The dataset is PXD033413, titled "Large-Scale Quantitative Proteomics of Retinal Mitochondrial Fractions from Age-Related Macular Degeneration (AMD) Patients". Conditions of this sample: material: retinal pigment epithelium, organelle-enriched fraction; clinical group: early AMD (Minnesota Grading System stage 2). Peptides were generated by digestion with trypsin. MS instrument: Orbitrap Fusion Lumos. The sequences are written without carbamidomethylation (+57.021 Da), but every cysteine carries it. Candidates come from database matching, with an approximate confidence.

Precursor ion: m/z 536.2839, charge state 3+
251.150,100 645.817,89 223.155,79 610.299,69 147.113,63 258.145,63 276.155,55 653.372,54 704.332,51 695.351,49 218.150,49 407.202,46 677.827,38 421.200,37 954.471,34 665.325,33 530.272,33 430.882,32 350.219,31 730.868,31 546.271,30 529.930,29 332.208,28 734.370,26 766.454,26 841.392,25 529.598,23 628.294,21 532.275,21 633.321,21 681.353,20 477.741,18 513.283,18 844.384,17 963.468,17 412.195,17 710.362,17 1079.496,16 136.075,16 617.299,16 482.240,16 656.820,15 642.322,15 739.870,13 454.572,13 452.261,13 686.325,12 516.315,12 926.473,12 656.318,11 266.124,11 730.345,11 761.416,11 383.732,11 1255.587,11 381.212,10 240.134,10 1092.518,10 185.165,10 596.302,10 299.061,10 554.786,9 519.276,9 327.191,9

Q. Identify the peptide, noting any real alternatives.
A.
* RGSNTTSHLHQAVAK - 99%

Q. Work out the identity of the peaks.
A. y1 (147.11), y2 (218.15), y5 (516.32), y6 (653.37), y6 2+ (327.19), y7 (766.45), y7 2+ (383.73), y8 2+ (452.26), b6 (617.30), b7 (704.33), b8 (841.39), b8 2+ (421.20), b9 (954.47), b9 2+ (477.74), b10 2+ (546.27), b11 2+ (610.30), b12 2+ (645.82), b13 2+ (695.35), b14 2+ (730.87), b7-H2O (686.33), b8-H2O 2+ (412.20), a9 (926.47), internal HQ (266.12)
Another precursor seems to contribute: HLVYESDKNKDEK/3 at m/z 535.60, with b2 (251.15), y2 (276.16), b3 (350.22), b4 (513.28), y4 (519.28), y5 (633.32), b5 (642.32), y6 (761.42), b7 (844.38), y8 (963.47), y9 (1092.52), y10 (1255.59)